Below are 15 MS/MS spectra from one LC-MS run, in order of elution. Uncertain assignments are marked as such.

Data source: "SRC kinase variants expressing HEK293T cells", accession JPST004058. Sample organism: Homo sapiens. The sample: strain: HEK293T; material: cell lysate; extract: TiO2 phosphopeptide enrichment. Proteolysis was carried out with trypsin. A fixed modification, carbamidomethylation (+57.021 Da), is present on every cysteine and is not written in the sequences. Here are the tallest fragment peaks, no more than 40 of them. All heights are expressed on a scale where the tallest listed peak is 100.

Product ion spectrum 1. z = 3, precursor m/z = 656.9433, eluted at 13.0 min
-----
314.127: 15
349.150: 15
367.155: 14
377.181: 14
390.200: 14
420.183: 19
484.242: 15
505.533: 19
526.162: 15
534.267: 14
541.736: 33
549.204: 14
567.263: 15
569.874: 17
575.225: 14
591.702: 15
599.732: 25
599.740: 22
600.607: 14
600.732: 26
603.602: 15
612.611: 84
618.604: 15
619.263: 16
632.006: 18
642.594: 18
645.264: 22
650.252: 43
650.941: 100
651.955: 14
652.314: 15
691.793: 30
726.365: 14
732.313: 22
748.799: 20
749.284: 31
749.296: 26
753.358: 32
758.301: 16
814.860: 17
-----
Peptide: QPASAQSTPSTT(ph)PHSS(ph)PK (doubtful, 20%); alternatively QPASAQSTPS(ph)TTPHSS(ph)PK (doubtful, 10%); alternatively QPASAQSTPSTT(ph)PHS(ph)SPK (doubtful, 5%)
Annotated peaks, assuming the first: 732.313 = y6 | 599.732 = y10²⁺ | 650.252 = y11²⁺ | 748.799 = y13-H2O²⁺ | 749.284 = y13-NH3²⁺ | 367.155 = b4-NH3 | 652.314 = b7-H2O | 753.358 = b8-H2O | 650.941 = prec-H2O³⁺ | 749.296 = y13-H2O²⁺ iso1

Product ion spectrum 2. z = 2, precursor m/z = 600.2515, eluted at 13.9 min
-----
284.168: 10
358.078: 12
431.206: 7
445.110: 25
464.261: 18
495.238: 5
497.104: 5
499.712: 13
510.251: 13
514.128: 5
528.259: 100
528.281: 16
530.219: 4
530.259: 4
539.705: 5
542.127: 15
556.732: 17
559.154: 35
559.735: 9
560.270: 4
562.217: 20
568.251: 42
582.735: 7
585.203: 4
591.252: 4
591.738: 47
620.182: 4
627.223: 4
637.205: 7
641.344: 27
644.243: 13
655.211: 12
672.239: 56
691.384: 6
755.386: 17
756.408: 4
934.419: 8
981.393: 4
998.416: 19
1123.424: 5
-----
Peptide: SNY(ph)NLPM(ox)HK (confident, 99%)
Molecular formula: C48H75N14O18PS
Monoisotopic mass: 1198.4842 Da
Share of listed intensity explained: 83%
Protein: Large ribosomal subunit protein uL4 (RPL4, P36578)
Species: Homo sapiens
Annotated peaks: 284.168 = y2 | 431.206 = y3 | 528.259 = y4 | 641.344 = y5 | 755.386 = y6 | 998.416 = y7 | 499.712 = y7²⁺ | 556.732 = y8²⁺ | 445.110 = b3 | 559.154 = b4 | 672.239 = b5 | 464.261 = y4-CH4SO | 510.251 = y4-H2O | 691.384 = y6-CH4SO | 934.419 = y7-CH4SO | 981.393 = y7-NH3 | 542.127 = b4-NH3 | 655.211 = b5-NH3 | 644.243 = a5 | 568.251 = prec-CH4SO²⁺ | 591.738 = prec-NH3²⁺ | 358.078 = internal NY(ph) | 495.238 = internal LPM(ox)H | 585.203 = internal NY(ph)NL

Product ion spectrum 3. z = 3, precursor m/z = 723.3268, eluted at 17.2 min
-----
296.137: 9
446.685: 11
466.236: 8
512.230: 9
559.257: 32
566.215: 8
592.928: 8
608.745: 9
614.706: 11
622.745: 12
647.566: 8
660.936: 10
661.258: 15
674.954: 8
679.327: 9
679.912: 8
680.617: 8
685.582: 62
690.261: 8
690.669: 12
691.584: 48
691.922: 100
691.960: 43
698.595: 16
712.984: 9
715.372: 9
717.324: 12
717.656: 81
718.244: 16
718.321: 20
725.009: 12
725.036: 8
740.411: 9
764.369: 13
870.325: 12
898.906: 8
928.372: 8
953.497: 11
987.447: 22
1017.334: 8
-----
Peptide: GHTDTEGRPPS(ph)PPPTSTPEK (tentative, 60%)
Annotated peaks: 953.497 = y9 | 764.369 = y14²⁺ | 987.447 = y18²⁺ | 296.137 = b3 | 715.372 = y14-H3PO4²⁺ | 559.257 = b11-H3PO4²⁺ | 690.669 = prec-H3PO4³⁺ | 717.324 = prec-H2O³⁺ | 717.656 = prec-NH3³⁺

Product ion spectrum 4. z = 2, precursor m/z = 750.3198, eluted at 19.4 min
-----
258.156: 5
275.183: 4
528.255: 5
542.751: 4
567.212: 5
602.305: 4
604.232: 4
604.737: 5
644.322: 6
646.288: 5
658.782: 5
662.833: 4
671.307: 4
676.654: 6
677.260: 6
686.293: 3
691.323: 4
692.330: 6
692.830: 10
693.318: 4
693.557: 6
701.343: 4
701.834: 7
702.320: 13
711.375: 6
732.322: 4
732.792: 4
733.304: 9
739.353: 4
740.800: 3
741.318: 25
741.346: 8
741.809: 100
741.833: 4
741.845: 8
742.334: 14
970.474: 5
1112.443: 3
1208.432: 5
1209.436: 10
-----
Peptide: QGTY(ph)GGYFRDQK (fairly confident, 85%)
Molecular formula: C63H91N18O23P
Monoisotopic mass: 1498.6242 Da
Share of listed intensity explained: 46%
Annotated peaks: 970.474 = y8 | 686.293 = y11²⁺ | 677.260 = b11²⁺ | 1208.432 = b10-NH3 | 604.232 = b10-H2O²⁺ | 701.343 = prec-H3PO4²⁺ | 741.318 = prec-H2O²⁺ | 741.809 = prec-NH3²⁺ | 604.737 = b10-H2O²⁺ iso1

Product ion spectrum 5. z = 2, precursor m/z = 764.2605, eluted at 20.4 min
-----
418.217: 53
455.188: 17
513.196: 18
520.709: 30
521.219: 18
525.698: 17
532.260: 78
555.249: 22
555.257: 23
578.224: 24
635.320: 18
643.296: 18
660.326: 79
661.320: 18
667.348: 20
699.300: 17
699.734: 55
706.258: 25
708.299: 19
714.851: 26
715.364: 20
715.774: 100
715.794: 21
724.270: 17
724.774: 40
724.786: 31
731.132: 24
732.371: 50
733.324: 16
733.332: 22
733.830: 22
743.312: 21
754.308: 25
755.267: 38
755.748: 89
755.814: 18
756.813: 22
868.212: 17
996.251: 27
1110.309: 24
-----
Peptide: (ac)-SY(ph)DY(ph)HQNWGR (leaning, 70%); alternatively (ac)-S(ph)YDY(ph)HQNWGR (doubtful, 30%)
Protein: ATP-dependent DNA/RNA helicase DHX36 (DHX36, Q9H2U1)
Species: Homo sapiens
Annotated peaks, assuming the first: 418.217 = y3 | 532.260 = y4 | 660.326 = y5 | 520.709 = y7²⁺ | 578.224 = y8²⁺ | 699.734 = y9²⁺ | 731.132 = b4 | 868.212 = b5 | 996.251 = b6 | 1110.309 = b7 | 643.296 = y5-NH3 | 755.267 = prec-H2O²⁺ | 755.748 = prec-NH3²⁺

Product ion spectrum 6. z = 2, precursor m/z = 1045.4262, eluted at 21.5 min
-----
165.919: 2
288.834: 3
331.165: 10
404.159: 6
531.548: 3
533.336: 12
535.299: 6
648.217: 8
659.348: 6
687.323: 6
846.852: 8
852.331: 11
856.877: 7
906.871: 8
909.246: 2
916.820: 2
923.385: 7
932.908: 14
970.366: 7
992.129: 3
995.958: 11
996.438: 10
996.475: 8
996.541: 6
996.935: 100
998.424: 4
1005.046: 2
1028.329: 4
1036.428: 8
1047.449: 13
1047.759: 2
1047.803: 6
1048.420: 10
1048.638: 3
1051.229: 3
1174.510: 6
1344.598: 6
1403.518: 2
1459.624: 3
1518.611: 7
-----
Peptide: KDSNELSDSAGEEDS(ph)ADLK (tentative, 50%); alternatively KDSNELSDS(ph)AGEEDSADLK (doubtful, 5%)
Annotated peaks, assuming the first: 1403.518 = y13 | 331.165 = b3 | 687.323 = b6 | 1047.449 = b10 | 923.385 = b18-H3PO4²⁺ | 996.438 = prec-H3PO4²⁺ | 1036.428 = prec-H2O²⁺

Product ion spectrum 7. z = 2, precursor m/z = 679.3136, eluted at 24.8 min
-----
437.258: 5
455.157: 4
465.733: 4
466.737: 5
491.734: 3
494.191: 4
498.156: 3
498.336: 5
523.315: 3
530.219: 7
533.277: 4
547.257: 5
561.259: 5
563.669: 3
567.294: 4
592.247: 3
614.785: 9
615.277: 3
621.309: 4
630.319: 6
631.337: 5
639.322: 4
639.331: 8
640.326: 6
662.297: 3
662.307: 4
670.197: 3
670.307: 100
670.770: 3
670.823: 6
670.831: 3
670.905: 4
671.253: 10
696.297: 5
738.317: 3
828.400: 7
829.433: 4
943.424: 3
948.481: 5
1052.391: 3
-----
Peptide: EREDY(ph)SPLIR (fairly confident, 85%); alternatively EREDYS(ph)PLIR (doubtful, 15%)
Molecular formula: C55H89N16O22P
Monoisotopic mass: 1356.6075 Da
Share of listed intensity explained: 52%
Protein: Ubiquitin-protein ligase E3A (UBE3A, Q05086)
Species: Homo sapiens
Annotated peaks, assuming the first: 498.336 = y4 | 828.400 = y6 | 943.424 = y7 | 614.785 = y9²⁺ | 530.219 = b4 | 592.247 = b9²⁺ | 1052.391 = b8-H2O | 630.319 = prec-H3PO4²⁺ | 670.307 = prec-H2O²⁺

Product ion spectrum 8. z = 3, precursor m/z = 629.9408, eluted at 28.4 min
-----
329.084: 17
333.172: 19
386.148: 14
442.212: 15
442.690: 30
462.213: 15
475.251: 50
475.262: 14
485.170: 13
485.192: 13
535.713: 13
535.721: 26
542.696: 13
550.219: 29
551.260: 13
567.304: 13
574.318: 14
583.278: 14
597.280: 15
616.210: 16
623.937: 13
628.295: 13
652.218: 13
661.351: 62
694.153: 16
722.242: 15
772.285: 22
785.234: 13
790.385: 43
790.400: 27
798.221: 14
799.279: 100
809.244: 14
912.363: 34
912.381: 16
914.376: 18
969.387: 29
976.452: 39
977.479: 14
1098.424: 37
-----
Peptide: Y(ph)PSHSFIGEESVAAGEK (confident, 99%)
Molecular formula: C80H119N20O31P
Monoisotopic mass: 1886.8088 Da
Share of listed intensity explained: 51%
Protein: Inositol monophosphatase 1 (IMPA1, P29218)
Species: Homo sapiens
Annotated peaks: 333.172 = y3 | 475.251 = y5 | 574.318 = y6 | 661.351 = y7 | 790.400 = y8 | 976.452 = y10 | 652.218 = b5 | 799.279 = b6 | 912.363 = b7 | 969.387 = b8 | 485.192 = b8²⁺ | 1098.424 = b9 | 597.280 = prec-H3PO4³⁺ | 623.937 = prec-H2O³⁺

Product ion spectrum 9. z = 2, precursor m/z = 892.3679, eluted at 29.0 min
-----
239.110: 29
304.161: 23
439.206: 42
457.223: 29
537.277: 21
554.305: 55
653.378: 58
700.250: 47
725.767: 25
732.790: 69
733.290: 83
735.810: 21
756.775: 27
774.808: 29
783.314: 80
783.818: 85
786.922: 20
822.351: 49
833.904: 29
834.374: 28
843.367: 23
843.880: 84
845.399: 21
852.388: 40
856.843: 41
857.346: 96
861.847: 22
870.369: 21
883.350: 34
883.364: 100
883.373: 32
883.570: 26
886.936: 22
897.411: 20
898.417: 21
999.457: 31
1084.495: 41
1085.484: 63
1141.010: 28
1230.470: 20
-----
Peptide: AFTHY(ph)STY(ph)VLHER (fairly confident, 95%)
Molecular formula: C75H108N20O27P2
Monoisotopic mass: 1782.7168 Da
Share of listed intensity explained: 50%
Protein: Zinc finger protein 460 (ZNF460, Q14592)
Species: Homo sapiens
Annotated peaks: 304.161 = y2 | 554.305 = y4 | 653.378 = y5 | 1084.495 = y8 | 732.790 = y10²⁺ | 783.314 = y11²⁺ | 856.843 = y12²⁺ | 457.223 = b4 | 700.250 = b5 | 537.277 = y4-NH3 | 774.808 = y11-NH3²⁺ | 439.206 = b4-H2O | 843.367 = prec-H3PO4²⁺ | 883.364 = prec-H2O²⁺ | 733.290 = y10²⁺ iso1 | 783.818 = y11²⁺ iso1

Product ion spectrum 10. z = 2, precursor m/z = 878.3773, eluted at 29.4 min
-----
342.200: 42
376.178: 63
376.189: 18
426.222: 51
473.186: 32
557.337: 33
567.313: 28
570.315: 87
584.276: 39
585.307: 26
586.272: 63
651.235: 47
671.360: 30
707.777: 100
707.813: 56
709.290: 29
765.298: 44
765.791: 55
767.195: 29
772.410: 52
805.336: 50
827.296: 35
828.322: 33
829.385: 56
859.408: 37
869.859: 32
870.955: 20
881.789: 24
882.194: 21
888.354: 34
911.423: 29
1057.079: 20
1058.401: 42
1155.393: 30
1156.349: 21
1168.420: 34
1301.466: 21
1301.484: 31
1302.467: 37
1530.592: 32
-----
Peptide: LLDIDETEY(ph)HADGGK (confident, 98%)
Molecular formula: C72H111N18O31P
Monoisotopic mass: 1754.7400 Da
Share of listed intensity explained: 45%
Protein: Receptor tyrosine-protein kinase erbB-2 (ERBB2, P04626)
Species: Homo sapiens
Annotated peaks: 376.178 = y4 | 584.276 = y6 | 827.296 = y7 | 1301.466 = y11 | 651.235 = y11²⁺ | 707.777 = y12²⁺ | 765.298 = y13²⁺ | 342.200 = b3 | 570.315 = b5 | 805.336 = b14²⁺ | 1168.420 = y10-H2O | 911.423 = b8-H2O | 829.385 = prec-H3PO4²⁺ | 869.859 = prec-NH3²⁺ | 473.186 = internal DIDE

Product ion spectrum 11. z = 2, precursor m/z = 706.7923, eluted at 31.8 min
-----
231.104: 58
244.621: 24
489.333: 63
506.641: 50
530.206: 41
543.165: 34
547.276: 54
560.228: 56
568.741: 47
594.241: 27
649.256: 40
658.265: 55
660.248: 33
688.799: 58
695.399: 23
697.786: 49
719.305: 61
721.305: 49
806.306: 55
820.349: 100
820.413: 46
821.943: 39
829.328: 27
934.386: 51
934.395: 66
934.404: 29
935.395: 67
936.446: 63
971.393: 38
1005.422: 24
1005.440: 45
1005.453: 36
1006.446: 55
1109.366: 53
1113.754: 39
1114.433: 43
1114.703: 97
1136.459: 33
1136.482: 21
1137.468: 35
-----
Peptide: EFMANTESY(ph)LK (confident, 98%)
Molecular formula: C59H90N13O23PS
Monoisotopic mass: 1411.5731 Da
Share of listed intensity explained: 31%
Protein: DNA replication complex GINS protein SLD5 (GINS4, Q9BRT9)
Species: Homo sapiens
Annotated peaks: 719.305 = y5 | 820.349 = y6 | 934.395 = y7 | 1005.422 = y8 | 1136.459 = y9 | 568.741 = y9²⁺ | 560.228 = y9-NH3²⁺ | 806.306 = b7-NH3 | 697.786 = prec-H2O²⁺ | 935.395 = y7 iso1 | 1137.468 = y9 iso1

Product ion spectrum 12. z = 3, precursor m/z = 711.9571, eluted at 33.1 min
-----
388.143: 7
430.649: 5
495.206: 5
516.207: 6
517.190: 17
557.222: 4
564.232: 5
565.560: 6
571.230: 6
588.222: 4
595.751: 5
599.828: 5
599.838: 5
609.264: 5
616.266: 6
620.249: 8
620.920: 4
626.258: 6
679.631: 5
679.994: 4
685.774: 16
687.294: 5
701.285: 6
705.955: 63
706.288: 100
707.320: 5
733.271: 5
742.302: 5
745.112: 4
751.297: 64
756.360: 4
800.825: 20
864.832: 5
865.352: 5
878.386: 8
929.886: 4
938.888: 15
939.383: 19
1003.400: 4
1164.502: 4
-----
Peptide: QEFEVMEDHAGTY(ph)GLGDR (fairly confident, 90%)
Molecular formula: C87H129N24O35PS
Monoisotopic mass: 2132.8511 Da
Share of listed intensity explained: 77%
Protein: Microtubule-associated protein tau (MAPT, P10636)
Species: Homo sapiens
Annotated peaks: 495.206 = y9²⁺ | 685.774 = y12²⁺ | 751.297 = y13²⁺ | 800.825 = y14²⁺ | 865.352 = y15²⁺ | 938.888 = y16²⁺ | 626.258 = y16³⁺ | 1003.400 = y17²⁺ | 742.302 = y6-H2O | 929.886 = y16-H2O²⁺ | 388.143 = b3-NH3 | 516.207 = b4-H2O | 517.190 = b4-NH3 | 616.266 = b5-NH3 | 564.232 = b9-H2O²⁺ | 705.955 = prec-H2O³⁺ | 706.288 = prec-NH3³⁺ | 939.383 = y16²⁺ iso1

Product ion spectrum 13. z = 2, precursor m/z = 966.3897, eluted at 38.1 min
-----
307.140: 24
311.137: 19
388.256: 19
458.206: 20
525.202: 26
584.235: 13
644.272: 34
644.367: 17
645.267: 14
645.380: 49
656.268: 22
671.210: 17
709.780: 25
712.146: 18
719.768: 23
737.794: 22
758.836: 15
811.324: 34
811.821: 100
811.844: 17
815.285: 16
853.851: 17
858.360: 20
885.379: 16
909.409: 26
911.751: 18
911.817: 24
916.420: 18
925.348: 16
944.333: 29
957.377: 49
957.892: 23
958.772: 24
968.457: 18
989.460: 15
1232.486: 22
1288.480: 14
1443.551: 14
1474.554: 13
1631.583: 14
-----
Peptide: YFFGEGY(ph)TY(ph)GAQLQK (fairly confident, 85%); alternatively YFFGEGY(ph)T(ph)YGAQLQK (doubtful, 5%)
Molecular formula: C85H116N18O30P2
Monoisotopic mass: 1930.7580 Da
Share of listed intensity explained: 31%
Protein: RNA demethylase ALKBH5 (ALKBH5, Q6P6C2)
Species: Homo sapiens
Annotated peaks, assuming the first: 388.256 = y3 | 644.367 = y6 | 1288.480 = y10 | 1474.554 = y12 | 737.794 = y12²⁺ | 811.324 = y13²⁺ | 311.137 = b2 | 458.206 = b3 | 644.272 = b5 | 944.333 = b7 | 957.377 = prec-H2O²⁺ | 957.892 = prec-NH3²⁺

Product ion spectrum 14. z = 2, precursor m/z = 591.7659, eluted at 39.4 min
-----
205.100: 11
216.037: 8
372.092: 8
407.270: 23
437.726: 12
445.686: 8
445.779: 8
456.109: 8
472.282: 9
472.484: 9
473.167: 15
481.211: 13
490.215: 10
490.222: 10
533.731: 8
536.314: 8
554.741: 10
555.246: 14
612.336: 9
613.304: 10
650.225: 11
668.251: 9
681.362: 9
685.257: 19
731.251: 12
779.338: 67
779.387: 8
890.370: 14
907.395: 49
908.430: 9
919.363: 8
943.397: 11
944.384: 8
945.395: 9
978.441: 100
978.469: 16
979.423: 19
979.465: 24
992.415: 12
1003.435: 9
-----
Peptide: GFAQY(ph)ELFK (confident, 99%)
Molecular formula: C54H76N11O17P
Monoisotopic mass: 1181.5158 Da
Share of listed intensity explained: 50%
Protein: Protein zwilch homolog (ZWILCH, Q9H900)
Species: Homo sapiens
Annotated peaks: 407.270 = y3 | 536.314 = y4 | 779.338 = y5 | 907.395 = y6 | 978.441 = y7 | 205.100 = b2 | 890.370 = y6-NH3 | 445.686 = y6-NH3²⁺ | 481.211 = y7-NH3²⁺ | 554.741 = y8-NH3²⁺ | 555.246 = y8-NH3²⁺ iso1

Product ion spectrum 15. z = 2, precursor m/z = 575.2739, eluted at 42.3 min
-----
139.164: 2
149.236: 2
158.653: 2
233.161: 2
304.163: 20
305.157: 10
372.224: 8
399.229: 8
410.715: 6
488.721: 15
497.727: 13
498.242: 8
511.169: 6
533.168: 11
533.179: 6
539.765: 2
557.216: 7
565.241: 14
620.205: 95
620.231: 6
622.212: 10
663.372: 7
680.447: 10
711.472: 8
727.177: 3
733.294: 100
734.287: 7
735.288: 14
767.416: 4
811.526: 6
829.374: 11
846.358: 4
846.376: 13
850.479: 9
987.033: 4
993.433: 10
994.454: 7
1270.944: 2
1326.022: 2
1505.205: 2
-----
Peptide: GVFLLSDY(ph)R (confident, 99%)
Molecular formula: C50H77N12O17P
Monoisotopic mass: 1148.5267 Da
Share of listed intensity explained: 54%
Protein: E3 ubiquitin-protein ligase CHFR (CHFR, Q96EP1)
Species: Homo sapiens
Annotated peaks: 533.179 = y3 | 620.205 = y4 | 733.294 = y5 | 846.376 = y6 | 993.433 = y7 | 304.163 = b3 | 488.721 = y7-NH3²⁺